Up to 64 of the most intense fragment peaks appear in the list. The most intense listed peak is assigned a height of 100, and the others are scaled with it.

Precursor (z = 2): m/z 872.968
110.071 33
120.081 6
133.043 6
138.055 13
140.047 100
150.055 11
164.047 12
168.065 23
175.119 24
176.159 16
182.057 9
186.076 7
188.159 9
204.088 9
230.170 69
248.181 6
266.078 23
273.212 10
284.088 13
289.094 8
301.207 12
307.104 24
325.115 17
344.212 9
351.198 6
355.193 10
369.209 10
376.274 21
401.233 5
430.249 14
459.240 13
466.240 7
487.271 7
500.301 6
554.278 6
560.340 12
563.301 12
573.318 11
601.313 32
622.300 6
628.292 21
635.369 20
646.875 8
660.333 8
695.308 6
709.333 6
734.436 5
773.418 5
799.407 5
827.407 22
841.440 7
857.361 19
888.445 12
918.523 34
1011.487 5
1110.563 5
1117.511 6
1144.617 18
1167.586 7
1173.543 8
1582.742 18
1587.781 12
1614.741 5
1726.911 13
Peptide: (tmt)-AEGNPEPSVGW(ox)K(tmt), 0.90
Modified residues: a TMT 6/10/11-plex tag on the N-terminus, oxidation on W11 and a TMT 6/10/11-plex tag on K12
Molecular formula: C72[13C]8H123N17[15N]2O24
Explained intensity: 34%
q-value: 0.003
Source protein: Ig-like domain-containing protein (NEMVEDRAFT_v1g6574, A7T5N3)
Position in protein: 24-35
Species: Nematostella vectensis
Annotation:
376.27: y(1)
635.37: y(3)
734.44: y(4)
918.52: y(6)
1144.62: y(8)
301.21: b(1)
430.25: b(2)
487.27: b(3)
601.31: b(4)
827.41: b(6)
1011.49: b(8)
1110.56: b(9)
1167.59: b(10)
560.34: y(2)-H2O
273.21: a(1)
573.32: a(4)
799.41: a(6)
230.17: cleaved tag

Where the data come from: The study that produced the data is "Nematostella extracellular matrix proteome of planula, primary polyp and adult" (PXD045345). Sample origin: Nematostella vectensis. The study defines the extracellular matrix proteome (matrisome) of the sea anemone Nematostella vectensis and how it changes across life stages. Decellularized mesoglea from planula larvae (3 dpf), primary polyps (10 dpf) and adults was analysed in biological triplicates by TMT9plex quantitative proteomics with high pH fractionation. Recorded for this sample: material: decellularized mesoglea (extracellular matrix). For digestion, trypsin was used. The data come from Q Exactive.